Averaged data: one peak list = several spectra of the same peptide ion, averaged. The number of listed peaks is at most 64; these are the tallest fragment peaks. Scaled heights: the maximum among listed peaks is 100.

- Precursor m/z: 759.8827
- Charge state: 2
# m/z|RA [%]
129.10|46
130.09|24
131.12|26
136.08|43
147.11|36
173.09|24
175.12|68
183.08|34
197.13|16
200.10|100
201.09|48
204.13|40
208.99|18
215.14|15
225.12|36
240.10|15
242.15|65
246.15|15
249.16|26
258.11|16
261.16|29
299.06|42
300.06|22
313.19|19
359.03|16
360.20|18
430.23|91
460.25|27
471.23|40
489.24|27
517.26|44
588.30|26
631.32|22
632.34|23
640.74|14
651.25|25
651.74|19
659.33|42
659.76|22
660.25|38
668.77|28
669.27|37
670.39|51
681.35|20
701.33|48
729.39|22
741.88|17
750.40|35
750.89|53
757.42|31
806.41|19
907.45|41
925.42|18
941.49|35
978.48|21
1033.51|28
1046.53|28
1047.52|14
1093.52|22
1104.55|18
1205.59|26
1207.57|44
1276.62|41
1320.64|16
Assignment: AELTAC[Carbamidomethyl]LQQQASAK - 90%
Intensity explained: 17%
Bonds covered: 6 of 13
Source protein: Probable ATP-binding protein YheS (yheS, P63389)
Residues: 597-610
Species: Escherichia coli
Ion assignments:
147.11 → y1
632.34 → y6
1033.51 → y9
517.26 → y9++
1104.55 → y10
1205.59 → y11
201.09 → b2
129.10 → y1-H2O
130.09 → y1-NH3
183.08 → b2-H2O
173.09 → a2

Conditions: Source organism: Escherichia coli. Fragmented by HCD.